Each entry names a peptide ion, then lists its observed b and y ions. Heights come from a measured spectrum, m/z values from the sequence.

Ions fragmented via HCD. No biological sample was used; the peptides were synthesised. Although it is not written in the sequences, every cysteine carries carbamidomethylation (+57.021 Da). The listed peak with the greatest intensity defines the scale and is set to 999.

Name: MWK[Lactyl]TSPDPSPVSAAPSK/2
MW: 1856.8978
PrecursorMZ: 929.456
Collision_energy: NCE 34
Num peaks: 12
147.11 160 y1+
318.13 169 b2+
331.20 412 y3+
402.23 200 y4+
518.24 497 b3+
560.30 298 y6+
756.43 375 y8+
940.51 999 y10+
1152.59 658 y12+
1239.62 344 y13+
1340.67 294 y14+
1540.79 198 y15+

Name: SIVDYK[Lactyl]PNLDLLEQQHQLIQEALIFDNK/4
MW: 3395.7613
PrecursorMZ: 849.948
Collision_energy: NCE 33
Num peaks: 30
147.11 156 y1+
201.12 904 b2+
261.16 659 y2+
300.19 127 b3+
376.18 457 y3+
415.22 197 b4+
523.25 999 y4+
578.28 392 b5+
636.34 703 y5+
736.38 42 b18+++
749.42 442 y6+
778.40 287 b6+
784.93 62 y13++
820.46 381 y7+
949.50 281 y8+
977.51 113 y16++
989.49 59 b8+
1034.05 100 y17++
1077.56 238 y9+
1090.59 103 y18++
1148.10 67 y19++
1190.64 132 y10+
1204.64 46 y20++
1217.60 103 b10+
1303.73 112 y11+
1310.19 215 y22++
1330.69 54 b11+
1431.78 182 y12+
1568.81 72 b26++
1568.84 72 y13+

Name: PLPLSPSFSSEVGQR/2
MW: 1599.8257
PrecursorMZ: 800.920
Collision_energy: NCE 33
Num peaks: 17
175.12 291 y1+
211.14 525 b2+
308.20 69 b3+
360.20 56 y3+
459.27 75 y4+
547.27 152 y10++
590.78 105 y11++
675.34 55 y6+
695.85 126 y13++
752.39 189 y14++
762.37 220 y7+
909.44 112 y8+
996.47 146 y9+
1093.53 999 y10+
1180.56 677 y11+
1293.64 116 y12+
1390.70 406 y13+

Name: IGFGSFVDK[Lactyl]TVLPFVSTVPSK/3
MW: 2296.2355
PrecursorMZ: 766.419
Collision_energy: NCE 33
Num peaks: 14
147.11 294 y1+
171.11 107 b2+
234.14 539 y2+
331.20 999 y3+
375.20 165 b4+
430.27 111 y4+
481.27 373 y9++
618.35 317 y6+
708.37 101 b7+
717.41 345 y7+
823.40 118 b8+
864.48 186 y8+
961.54 974 y9+
1074.62 114 y10+

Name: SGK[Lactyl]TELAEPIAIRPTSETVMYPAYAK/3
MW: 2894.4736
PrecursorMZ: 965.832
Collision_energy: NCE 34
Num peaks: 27
145.06 34 b2+
147.11 138 y1+
173.09 17 b3++
218.15 235 y2+
345.18 830 b3+
381.21 306 y3+
446.22 203 b4+
452.25 45 y4+
549.30 999 y5+
575.27 95 b5+
688.35 81 b6+
712.37 229 y6+
759.39 34 b7+
807.40 64 y14++
843.41 82 y7+
863.95 43 y15++
888.43 34 b8+
899.46 110 y16++
942.48 20 y8+
1004.53 653 y18++
1043.52 23 y9+
1069.05 264 y19++
1104.57 520 y20++
1161.11 239 y21++
1225.64 193 y22++
1276.16 273 y23++
1457.70 84 y13+

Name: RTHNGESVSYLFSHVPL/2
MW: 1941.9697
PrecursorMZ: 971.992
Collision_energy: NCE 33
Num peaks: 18
229.15 552 y2+
328.22 116 y3+
395.21 107 b3+
484.73 380 b9++
509.26 80 b4+
566.26 825 b10++
622.80 920 b11++
695.32 145 b6+
696.34 426 b12++
739.85 333 b13++
808.38 362 b14++
857.92 233 b15++
881.42 158 b8+
968.45 267 b9+
1131.52 406 b10+
1244.60 444 b11+
1391.67 593 b12+
1478.70 999 b13+

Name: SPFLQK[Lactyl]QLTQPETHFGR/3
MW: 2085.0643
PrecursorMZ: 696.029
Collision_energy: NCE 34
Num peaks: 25
175.12 249 y1+
185.09 141 b2+
232.14 144 y2+
258.64 13 y4++
309.16 28 y5++
332.16 184 b3+
379.21 120 y3+
387.21 48 b6++
422.21 200 y7++
445.24 69 b4+
451.24 21 b7++
516.27 91 y4+
558.31 18 b9++
573.30 111 b5+
617.32 212 y5+
746.36 83 y6+
757.39 18 y12++
773.42 104 b6+
843.41 999 y7+
901.48 156 b7+
971.47 134 y8+
1014.56 22 b8+
1072.52 199 y9+
1185.60 72 y10+
1313.66 52 y11+

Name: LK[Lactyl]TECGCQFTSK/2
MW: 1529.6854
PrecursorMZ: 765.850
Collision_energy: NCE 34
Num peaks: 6
147.11 805 y1+
234.14 258 y2+
314.21 999 b2+
335.19 382 y3+
415.26 413 b3+
482.26 437 y4+

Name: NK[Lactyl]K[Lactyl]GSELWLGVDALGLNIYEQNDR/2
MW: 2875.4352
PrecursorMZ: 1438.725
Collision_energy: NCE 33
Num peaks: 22
175.12 621 y1+
315.17 743 b2+
404.19 123 y3+
515.28 638 b3+
532.25 330 y4+
572.30 92 b4+
661.29 235 y5+
788.38 157 b6+
824.35 550 y6+
901.46 225 b7+
937.44 116 y7+
1051.48 472 y8+
1087.54 174 b8+
1164.56 180 y9+
1221.59 810 y10+
1334.67 173 y11+
1405.71 703 y12+
1520.73 499 y13+
1619.80 179 y14+
1676.82 999 y15+
1789.91 336 y16+
1975.99 134 y17+

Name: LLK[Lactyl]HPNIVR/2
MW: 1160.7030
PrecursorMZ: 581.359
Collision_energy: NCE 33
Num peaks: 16
175.12 210 y1+
227.18 41 b2+
274.19 29 y2+
299.69 19 y5++
368.22 180 y6++
387.27 16 y3+
427.29 192 b3+
468.27 183 y7++
501.31 30 y4+
524.82 66 y8++
564.35 68 b4+
598.37 999 y5+
735.43 500 y6+
935.54 272 y7+
987.60 20 b8+
1048.63 23 y8+

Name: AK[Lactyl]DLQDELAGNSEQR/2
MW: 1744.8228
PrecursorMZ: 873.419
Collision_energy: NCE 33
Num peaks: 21
175.12 171 y1+
272.16 329 b2+
303.18 150 y2+
381.18 37 y7++
387.19 725 b3+
432.22 24 y3+
500.27 97 b4+
519.25 115 y4+
628.33 36 b5+
633.30 85 y5+
690.32 383 y6+
743.36 32 b6+
761.35 473 y7+
872.40 36 b7+
874.44 999 y8+
985.48 44 b8+
1003.48 307 y9+
1118.51 469 y10+
1246.57 294 y11+
1359.65 135 y12+
1474.68 324 y13+

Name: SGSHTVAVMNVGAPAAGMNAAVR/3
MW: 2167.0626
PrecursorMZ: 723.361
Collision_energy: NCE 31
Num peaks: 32
145.06 14 b2+
175.12 678 y1+
416.26 149 y4+
435.71 30 b9++
470.20 71 b5+
479.25 364 y10++
492.73 38 b10++
514.77 37 y11++
530.30 189 y5+
543.28 53 y12++
569.27 138 b6+
570.78 139 b12++
606.30 32 b13++
640.30 193 b7+
661.35 57 y6+
690.34 324 b15++
718.37 432 y7+
739.37 483 b8+
789.40 271 y8+
800.41 445 y17++
860.44 631 y9+
870.41 268 b9+
912.43 40 b20++
957.49 999 y10+
984.46 534 b10+
997.48 116 b22++
1012.51 23 y21++
1083.53 122 b11+
1085.55 449 y12+
1140.55 28 b12+
1184.62 126 y13+
1211.58 111 b13+

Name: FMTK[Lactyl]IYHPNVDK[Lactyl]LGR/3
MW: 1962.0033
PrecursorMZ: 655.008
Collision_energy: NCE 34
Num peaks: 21
175.12 49 y1+
232.14 39 y2+
279.12 80 b2+
345.22 37 y3+
380.16 11 b3+
485.77 100 y8++
545.34 158 y4+
554.30 80 y9++
635.83 66 y10++
660.37 84 y5+
692.37 84 y11++
693.36 15 b5+
759.44 72 y6+
792.43 103 y12++
842.95 324 y13++
873.48 101 y7+
908.47 45 y14++
970.53 999 y8+
1107.59 194 y9+
1270.65 188 y10+
1383.74 65 y11+